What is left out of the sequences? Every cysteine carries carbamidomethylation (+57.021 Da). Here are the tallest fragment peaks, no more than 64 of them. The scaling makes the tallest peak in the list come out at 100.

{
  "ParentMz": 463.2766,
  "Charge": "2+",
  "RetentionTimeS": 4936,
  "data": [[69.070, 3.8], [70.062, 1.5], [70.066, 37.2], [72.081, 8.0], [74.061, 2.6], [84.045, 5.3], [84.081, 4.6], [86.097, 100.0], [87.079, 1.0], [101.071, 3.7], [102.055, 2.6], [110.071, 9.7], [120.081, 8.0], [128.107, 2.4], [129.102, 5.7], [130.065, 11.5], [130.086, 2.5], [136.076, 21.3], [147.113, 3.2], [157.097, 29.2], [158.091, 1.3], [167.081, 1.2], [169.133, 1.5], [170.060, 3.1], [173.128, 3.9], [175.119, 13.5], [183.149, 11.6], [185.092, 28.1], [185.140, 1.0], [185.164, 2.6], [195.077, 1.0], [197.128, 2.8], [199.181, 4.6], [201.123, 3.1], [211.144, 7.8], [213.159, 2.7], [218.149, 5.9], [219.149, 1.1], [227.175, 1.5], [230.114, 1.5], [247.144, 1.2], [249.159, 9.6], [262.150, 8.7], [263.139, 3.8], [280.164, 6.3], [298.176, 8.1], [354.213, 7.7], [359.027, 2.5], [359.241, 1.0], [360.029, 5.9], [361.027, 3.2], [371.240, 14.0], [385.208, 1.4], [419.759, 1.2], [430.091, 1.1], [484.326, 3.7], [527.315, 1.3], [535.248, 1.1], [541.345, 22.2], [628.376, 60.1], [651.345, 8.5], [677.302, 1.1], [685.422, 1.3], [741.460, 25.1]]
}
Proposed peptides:
- SPLSGIPVR, very high
Chemical formula: C41H72N12O12
Error: -0.7 ppm
Intensity explained: 71%
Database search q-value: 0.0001
Protein: Cytospin-B (Specc1, Q5SXY1)
Residues: 847-855
Taxon: Mus musculus
Neutral mass: 924.539 Da
Residues whose order the peaks leave open: P7-V8
What each peak is:
m/z 70.066: immonium P
m/z 72.081: immonium V
m/z 86.097: immonium L/I
m/z 157.097: a2
m/z 158.091: y1-NH3
m/z 167.081: b2-H2O
m/z 169.133: internal-PV-CO
m/z 173.128: internal-LS-CO
m/z 175.119: y1
m/z 183.149: internal-PL-CO
m/z 185.092: b2
m/z 197.128: internal-PV
m/z 201.123: internal-LS
m/z 211.144: internal-PL
m/z 280.164: b3-H2O
m/z 298.176: b3
m/z 354.213: y3-NH3
m/z 371.240: y3
m/z 385.208: b4
m/z 419.759: y8(2+)
m/z 484.326: y4
m/z 541.345: y5
m/z 628.376: y6
m/z 741.460: y7

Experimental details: The analysed material came from Mus musculus. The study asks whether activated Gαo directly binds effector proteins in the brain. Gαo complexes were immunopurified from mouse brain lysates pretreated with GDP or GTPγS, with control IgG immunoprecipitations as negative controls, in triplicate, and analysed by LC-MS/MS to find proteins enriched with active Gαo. Recorded for this sample: material: whole brain lysate immunoprecipitate; treatment: anti-Gαo IP, GDP; dose: 100 µM nucleotide; extract: gel plug in-gel tryptic digest. The digesting enzyme was trypsin. Acquired on Q Exactive Plus.